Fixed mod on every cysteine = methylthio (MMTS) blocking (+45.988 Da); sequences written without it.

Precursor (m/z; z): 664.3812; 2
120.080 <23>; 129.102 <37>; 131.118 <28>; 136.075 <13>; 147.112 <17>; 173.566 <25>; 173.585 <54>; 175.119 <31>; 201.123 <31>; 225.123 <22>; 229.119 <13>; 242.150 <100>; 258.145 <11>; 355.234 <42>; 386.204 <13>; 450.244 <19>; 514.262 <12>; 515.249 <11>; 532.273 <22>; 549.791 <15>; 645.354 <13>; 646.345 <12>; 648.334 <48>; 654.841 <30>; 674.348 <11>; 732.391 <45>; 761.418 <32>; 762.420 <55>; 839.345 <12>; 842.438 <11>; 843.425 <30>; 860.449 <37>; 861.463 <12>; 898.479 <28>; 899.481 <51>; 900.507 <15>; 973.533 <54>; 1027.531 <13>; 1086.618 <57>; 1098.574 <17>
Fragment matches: 242.150 = b2; 1086.618 = y9; 973.533 = y8; 732.391 = y6; 355.234 = b3; 860.449 = y7; 129.102 = y1-H2O; 201.123 = internal SL; 843.425 = y7-NH3; 532.273 = y4; 225.123 = b2-NH3; 147.112 = y1; 645.354 = y5; 386.204 = y3-H2O; 514.262 = y4-H2O; 515.249 = y4-NH3; 842.438 = y7-H2O; 258.145 = y2-NH3
Candidate sequences: {"LQLLQSLQEQK": 0.99}
PTMs: none
Molecular formula: C58H102N16O19
Monoisotopic mass: 1326.7507 Da
Error: -2.2 ppm
Intensity explained: 50%
Neutral mass: 1326.748 Da
Order not shown by the fragments: L1-Q2, Q8-Q10

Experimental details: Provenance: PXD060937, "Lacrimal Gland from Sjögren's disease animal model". Sample: Mus musculus. Sample conditions: material: lacrimal gland; strain: BALB/c; health: healthy control; time: 38 weeks of age; extract: urea lysate, S-Trap tryptic digest. Proteolysis was carried out with trypsin. These are HCD spectra acquired on Orbitrap Fusion ETD.